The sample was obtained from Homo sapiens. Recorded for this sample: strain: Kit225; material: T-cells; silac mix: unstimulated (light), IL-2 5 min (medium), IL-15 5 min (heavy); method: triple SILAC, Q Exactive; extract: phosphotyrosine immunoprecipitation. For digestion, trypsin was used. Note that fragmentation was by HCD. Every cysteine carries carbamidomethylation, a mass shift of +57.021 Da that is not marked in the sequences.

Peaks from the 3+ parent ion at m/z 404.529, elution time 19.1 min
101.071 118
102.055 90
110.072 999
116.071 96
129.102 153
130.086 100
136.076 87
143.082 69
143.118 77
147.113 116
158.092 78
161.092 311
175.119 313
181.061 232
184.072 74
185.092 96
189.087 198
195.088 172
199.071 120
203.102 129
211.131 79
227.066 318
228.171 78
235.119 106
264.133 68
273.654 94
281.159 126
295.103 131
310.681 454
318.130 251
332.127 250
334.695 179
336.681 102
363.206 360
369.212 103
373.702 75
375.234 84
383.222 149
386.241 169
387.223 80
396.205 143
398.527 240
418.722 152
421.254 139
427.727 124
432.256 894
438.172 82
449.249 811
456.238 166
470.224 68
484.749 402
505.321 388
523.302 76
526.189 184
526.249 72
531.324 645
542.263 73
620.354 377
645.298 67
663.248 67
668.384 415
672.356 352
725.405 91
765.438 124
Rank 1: QDGGEGHVGTVR, 99%
Mods: none
Elemental formula: C48H78N18O19
Cleavages seen: 10 of 11
Residues the ladder does not order: T10-V11
What each peak is:
101.071 118 a1
102.055 90 Imm-E
110.072 999 Imm-H
116.071 96 n/a
129.102 153 n/a
130.086 100 n/a
136.076 87 n/a
143.082 69 n/a
143.118 77 n/a
147.113 116 n/a
158.092 78 y1-NH3
161.092 311 n/a
175.119 313 y1
181.061 232 n/a
184.072 74 n/a
185.092 96 n/a
189.087 198 n/a
195.088 172 internal-GH
199.071 120 n/a
203.102 129 n/a
211.131 79 n/a
227.066 318 b2-NH3
228.171 78 n/a
235.119 106 n/a
264.133 68 n/a
273.654 94 n/a
281.159 126 n/a
295.103 131 n/a
310.681 454 n/a
318.130 251 n/a
332.127 250 b7-H2O^2
334.695 179 y6^2
336.681 102 n/a
363.206 360 y7^2
369.212 103 n/a
373.702 75 n/a
375.234 84 y3
383.222 149 n/a
386.241 169 n/a
387.223 80 n/a
396.205 143 n/a
398.527 240 precursor-H2O^3
418.722 152 y8-H2O^2
421.254 139 n/a
427.727 124 y8^2
432.256 894 y4
438.172 82 n/a
449.249 811 n/a
456.238 166 y9^2
470.224 68 n/a
484.749 402 y10^2
505.321 388 n/a
523.302 76 n/a
526.189 184 b6-H2O
526.249 72 n/a
531.324 645 y5
542.263 73 y11^2
620.354 377 n/a
645.298 67 n/a
663.248 67 b7-H2O
668.384 415 y6
672.356 352 n/a
725.405 91 y7
765.438 124 n/a